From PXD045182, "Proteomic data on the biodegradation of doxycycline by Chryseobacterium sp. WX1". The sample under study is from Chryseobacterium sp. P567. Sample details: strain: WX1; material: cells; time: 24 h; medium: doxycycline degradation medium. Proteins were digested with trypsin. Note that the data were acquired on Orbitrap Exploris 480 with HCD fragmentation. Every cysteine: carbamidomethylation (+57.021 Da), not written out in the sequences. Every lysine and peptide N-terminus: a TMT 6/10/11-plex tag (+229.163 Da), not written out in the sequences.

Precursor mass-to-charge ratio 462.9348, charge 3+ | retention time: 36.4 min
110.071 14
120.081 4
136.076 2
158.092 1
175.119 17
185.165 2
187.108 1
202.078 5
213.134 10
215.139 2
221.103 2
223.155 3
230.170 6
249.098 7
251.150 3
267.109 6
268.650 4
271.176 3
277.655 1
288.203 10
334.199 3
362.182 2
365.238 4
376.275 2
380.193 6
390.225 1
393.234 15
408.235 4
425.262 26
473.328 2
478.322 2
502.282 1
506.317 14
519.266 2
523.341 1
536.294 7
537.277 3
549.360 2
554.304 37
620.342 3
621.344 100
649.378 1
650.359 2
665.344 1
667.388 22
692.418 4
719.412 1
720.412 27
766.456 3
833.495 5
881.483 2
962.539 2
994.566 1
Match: YLDVLEHIR [very strong]
Error: -3.2 ppm
Matched intensity: 92%
Bond coverage: 8 of 8
Neutral mass: 1385.783 Da
Ion assignments:
- 175.119: y1
- 288.203: y2
- 425.262: y3
- 213.134: y3^2+
- 554.304: y4
- 277.655: y4^2+
- 667.388: y5
- 334.199: y5^2+
- 766.456: y6
- 881.483: y7
- 994.566: y8
- 393.234: b1
- 506.317: b2
- 621.344: b3
- 720.412: b4
- 833.495: b5
- 962.539: b6
- 158.092: y1-17
- 271.176: y2-17
- 408.235: y3-17
- 536.294: y4-18
- 537.277: y4-17
- 268.650: y4-18^2+
- 649.378: y5-18
- 650.359: y5-17
- 365.238: a1
- 478.322: a2
- 692.418: a4
- 223.155: int. HI-28
- 249.098: int. EH-18
- 251.150: int. HI
- 267.109: int. EH
- 362.182: int. LEH-18
- 380.193: int. LEH
- 110.071: imm. H
- 136.076: imm. Y
- 230.170: intact tag